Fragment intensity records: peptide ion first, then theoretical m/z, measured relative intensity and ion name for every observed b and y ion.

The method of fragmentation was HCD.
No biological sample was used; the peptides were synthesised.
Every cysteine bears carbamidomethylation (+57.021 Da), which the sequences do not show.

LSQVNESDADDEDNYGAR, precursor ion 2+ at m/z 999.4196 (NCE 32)
1669.657 <28> (y15)
1570.589 <83> (y14)
1456.546 <37> (y13)
1327.503 <100> (y12)
1240.471 <48> (y11)
1125.444 <60> (y10)
1054.407 <41> (y9)
944.432 <1> (b9)
939.380 <47> (y8)
824.353 <38> (y7)
785.798 <2> (y14^2+)
758.368 <2> (b7)
695.311 <22> (y6)
671.336 <9> (b6)
580.284 <52> (y5)
542.293 <5> (b5)
466.241 <15> (y4)
428.250 <18> (b4)
329.182 <48> (b3)
303.178 <29> (y3)
246.156 <6> (y2)
201.123 <6> (b2)
175.119 <11> (y1)

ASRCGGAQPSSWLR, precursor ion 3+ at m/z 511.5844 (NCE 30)
873.458 <1> (y7)
788.347 <25> (b8)
745.399 <100> (y6)
660.288 <33> (b7)
648.346 <21> (y5)
589.251 <25> (b6)
561.314 <14> (y4)
532.230 <3> (b5)
475.208 <1> (b4)
474.282 <5> (y3)
394.677 <8> (b8^2+)
373.203 <24> (y6^2+)
330.648 <10> (b7^2+)
315.178 <3> (b3)
295.129 <6> (b6^2+)
288.203 <4> (y2)
175.119 <12> (y1)
159.076 <1> (b2)
158.092 <1> (b3^2+)

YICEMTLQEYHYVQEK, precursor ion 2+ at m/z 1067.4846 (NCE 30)
1858.814 <12> (b14)
1568.741 <35> (y12)
1437.701 <76> (y11)
1336.653 <63> (y10)
1223.569 <83> (y9)
1168.501 <13> (b9)
1095.510 <77> (y8)
966.468 <79> (y7)
929.911 <100> (b14^2+)
929.411 <68> (y14^2+)
803.405 <81> (y6)
666.346 <87> (y5)
566.228 <75> (b4)
503.282 <84> (y4)
437.185 <93> (b3)
404.214 <65> (y3)
277.155 <82> (b2)
276.155 <42> (y2)
147.113 <14> (y1)

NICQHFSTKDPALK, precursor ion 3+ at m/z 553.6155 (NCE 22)
772.898 <4> (y13^2+)
756.867 <7> (b13^2+)
716.356 <100> (y12^2+)
700.325 <2> (b12^2+)
636.341 <5> (y11^2+)
616.280 <35> (b10^2+)
572.311 <4> (y10^2+)
503.782 <2> (y9^2+)
428.287 <28> (y4)
228.134 <18> (b2)
147.113 <4> (y1)

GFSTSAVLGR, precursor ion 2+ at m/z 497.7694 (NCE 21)
820.420 <1> (b9)
790.442 <100> (y8)
763.398 <5> (b8)
703.410 <43> (y7)
650.314 <5> (b7)
602.362 <64> (y6)
551.246 <7> (b6)
515.330 <44> (y5)
469.259 <2> (y9^2+)
444.293 <35> (y4)
395.725 <16> (y8^2+)
393.177 <4> (b4)
352.208 <2> (y7^2+)
345.224 <25> (y3)
301.685 <1> (y6^2+)
292.129 <22> (b3)
232.140 <22> (y2)
205.097 <43> (b2)
175.119 <2> (y1)

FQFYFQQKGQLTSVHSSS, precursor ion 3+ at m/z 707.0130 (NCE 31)
1258.639 <4> (y12)
1130.580 <8> (y11)
1002.485 <18> (y10)
986.482 <4> (y17^2+)
945.464 <4> (y9)
922.452 <50> (y16^2+)
848.918 <21> (y15^2+)
817.405 <13> (y8)
767.386 <23> (y14^2+)
758.883 <4> (b12^2+)
704.321 <18> (y7)
693.852 <4> (y13^2+)
629.823 <5> (y12^2+)
603.273 <15> (y6)
565.794 <4> (y11^2+)
559.277 <2> (b8^2+)
516.241 <6> (y5)
423.203 <18> (b3)
417.173 <34> (y4)
276.134 <100> (b2)
193.082 <1> (y2)

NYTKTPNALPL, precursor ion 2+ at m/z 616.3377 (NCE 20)
1003.521 <57> (b9)
954.562 <8> (y9)
890.437 <5> (b8)
853.514 <2> (y8)
608.304 <5> (b5)
550.790 <3> (b10^2+)
445.722 <3> (b8^2+)
413.276 <1> (y4)
410.203 <1> (b7^2+)
342.239 <2> (y3)
278.114 <4> (b2)
229.155 <100> (y2)